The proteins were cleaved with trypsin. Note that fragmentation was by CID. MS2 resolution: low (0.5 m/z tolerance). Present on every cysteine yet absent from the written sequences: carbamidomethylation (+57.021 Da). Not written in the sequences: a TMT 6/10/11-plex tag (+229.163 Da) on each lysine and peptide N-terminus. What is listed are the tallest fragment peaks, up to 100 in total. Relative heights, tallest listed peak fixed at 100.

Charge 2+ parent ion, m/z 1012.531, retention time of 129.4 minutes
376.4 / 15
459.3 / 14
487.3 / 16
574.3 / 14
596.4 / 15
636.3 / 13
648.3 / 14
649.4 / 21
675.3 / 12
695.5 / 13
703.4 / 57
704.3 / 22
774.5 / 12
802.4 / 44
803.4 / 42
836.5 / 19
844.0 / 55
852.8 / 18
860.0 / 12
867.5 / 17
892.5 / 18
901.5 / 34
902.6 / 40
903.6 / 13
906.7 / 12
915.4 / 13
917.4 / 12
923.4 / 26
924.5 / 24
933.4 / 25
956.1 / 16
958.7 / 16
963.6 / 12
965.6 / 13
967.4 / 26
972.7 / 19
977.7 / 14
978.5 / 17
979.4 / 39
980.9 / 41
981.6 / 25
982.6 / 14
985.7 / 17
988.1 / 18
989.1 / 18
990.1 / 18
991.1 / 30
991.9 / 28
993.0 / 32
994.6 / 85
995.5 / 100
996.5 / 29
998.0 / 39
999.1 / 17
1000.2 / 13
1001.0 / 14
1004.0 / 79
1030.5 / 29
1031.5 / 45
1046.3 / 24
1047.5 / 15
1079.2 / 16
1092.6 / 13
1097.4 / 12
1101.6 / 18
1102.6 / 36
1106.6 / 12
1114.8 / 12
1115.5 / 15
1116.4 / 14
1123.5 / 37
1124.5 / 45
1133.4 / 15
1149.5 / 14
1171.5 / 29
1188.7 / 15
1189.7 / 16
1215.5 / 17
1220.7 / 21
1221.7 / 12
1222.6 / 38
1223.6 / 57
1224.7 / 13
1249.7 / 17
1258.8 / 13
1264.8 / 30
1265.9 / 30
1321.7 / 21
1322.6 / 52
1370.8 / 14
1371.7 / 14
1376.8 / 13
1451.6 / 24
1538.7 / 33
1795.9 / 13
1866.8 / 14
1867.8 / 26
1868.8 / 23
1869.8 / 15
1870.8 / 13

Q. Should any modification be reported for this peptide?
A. None.

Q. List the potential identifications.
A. SGLSEVVEASSLSWSTR - almost certain

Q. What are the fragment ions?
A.
y5: 636.3
y7: 836.5
y8: 923.4
y9: 994.6
y10: 1123.5
y11: 1222.6
y12: 1321.7
b3: 487.3
b4: 574.3
b5: 703.4
b6: 802.4
b7: 901.5
b8: 1030.5
b9: 1101.6
b10: 1188.7
b12-H2O: 1370.8
a3: 459.3
a5: 675.3
a6: 774.5
b5 isotope: 704.3

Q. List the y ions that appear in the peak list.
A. y5, y7, y8, y9, y10, y11 and y12.

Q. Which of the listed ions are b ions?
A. b3, b4, b5, b6, b7, b8, b9 and b10.

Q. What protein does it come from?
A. Vesicle transport protein SFT2B (SFT2D2, O95562), residues 17 to 33.

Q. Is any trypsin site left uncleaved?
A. No missed cleavages.